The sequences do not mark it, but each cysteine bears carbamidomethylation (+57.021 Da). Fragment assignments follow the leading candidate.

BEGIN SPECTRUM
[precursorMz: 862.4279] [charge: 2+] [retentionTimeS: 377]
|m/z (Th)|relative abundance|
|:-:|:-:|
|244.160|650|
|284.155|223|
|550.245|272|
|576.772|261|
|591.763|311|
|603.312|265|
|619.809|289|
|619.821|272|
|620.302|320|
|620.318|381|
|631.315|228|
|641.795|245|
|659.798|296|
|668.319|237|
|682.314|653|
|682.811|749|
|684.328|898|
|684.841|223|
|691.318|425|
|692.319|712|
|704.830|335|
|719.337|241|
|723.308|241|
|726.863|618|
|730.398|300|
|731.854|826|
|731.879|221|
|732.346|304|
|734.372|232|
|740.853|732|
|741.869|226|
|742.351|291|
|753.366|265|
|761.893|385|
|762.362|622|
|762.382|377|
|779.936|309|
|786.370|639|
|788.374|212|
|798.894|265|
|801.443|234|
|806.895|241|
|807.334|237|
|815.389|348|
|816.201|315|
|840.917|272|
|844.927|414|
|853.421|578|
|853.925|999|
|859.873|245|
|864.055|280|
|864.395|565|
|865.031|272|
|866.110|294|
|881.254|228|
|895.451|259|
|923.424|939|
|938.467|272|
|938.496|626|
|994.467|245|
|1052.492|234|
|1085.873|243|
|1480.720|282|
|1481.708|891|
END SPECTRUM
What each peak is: 853.925 parent-NH3++, 923.424 b8, 684.328 y12++, 731.854 b14-H2O++, 682.811 b13-NH3++, 740.853 b14++, 682.314 b13-H2O++, 244.160 y2, 786.370 b7, 938.496 y9, 853.421 parent-H2O++, 691.318 b13++, 620.318 y11++ 13C, 762.382 y14++, 732.346 b14-NH3++, 730.398 y7, 1480.720 b14, 619.821 y11++, 753.366 y14-H2O++, 576.772 b11++, 994.467 b9, 801.443 y8, 631.315 b6-H2O
Shortlist:
- VTGVEYHHAGTQTVPK 0.99
Molecular formula: C76H118N22O24
Monoisotopic mass: 1722.8689 Da
Mass error: -16.1 ppm
Share of listed intensity explained: 47%
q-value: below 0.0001
Order taken from the database: V1-T2, G3-V4, Y6-H7, G10-T11, Q12-T13, P15-K16

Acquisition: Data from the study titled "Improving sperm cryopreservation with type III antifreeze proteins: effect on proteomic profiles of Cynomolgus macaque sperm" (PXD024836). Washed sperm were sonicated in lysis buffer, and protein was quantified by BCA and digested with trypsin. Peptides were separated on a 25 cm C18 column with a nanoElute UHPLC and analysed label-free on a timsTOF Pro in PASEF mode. Experimental condition: organism: Macaca fascicularis; material: sperm. Proteins were cut into peptides with trypsin. Note that the instrument was timsTOF Pro.